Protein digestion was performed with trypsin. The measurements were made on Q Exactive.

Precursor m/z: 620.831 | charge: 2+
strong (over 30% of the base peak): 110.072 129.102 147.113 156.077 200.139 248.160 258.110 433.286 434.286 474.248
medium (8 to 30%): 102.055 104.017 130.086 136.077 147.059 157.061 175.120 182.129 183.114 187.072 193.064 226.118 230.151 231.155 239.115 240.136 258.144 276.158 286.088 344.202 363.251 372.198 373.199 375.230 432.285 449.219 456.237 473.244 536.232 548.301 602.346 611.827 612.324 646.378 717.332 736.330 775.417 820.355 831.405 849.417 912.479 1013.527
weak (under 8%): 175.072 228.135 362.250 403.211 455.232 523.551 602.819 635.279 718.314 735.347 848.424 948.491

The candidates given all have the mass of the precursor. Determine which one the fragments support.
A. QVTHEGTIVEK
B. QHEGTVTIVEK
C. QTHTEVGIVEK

A, namely QVTHEGTIVEK.

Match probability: 99%
Labelled peaks: {"imm. E": 102.055, "imm. H": 110.072, "y1-H2O": 129.102, "y1-NH3": 130.086, "y1": 147.113, "a2": 200.139, "b2": 228.135, "y2-H2O": 258.144, "y2": 276.158, "y3": 375.230, "b4-NH3": 449.219, "b9-H2O++": 474.248, "p-H2O++": 611.827, "p-NH3++": 612.324, "b6-NH3": 635.279, "y6": 646.378, "b7-H2O": 735.347, "b7-NH3": 736.330, "y7": 775.417, "b8-H2O": 848.424, "b8-NH3": 849.417, "y8": 912.479, "b9-NH3": 948.491, "y9": 1013.527}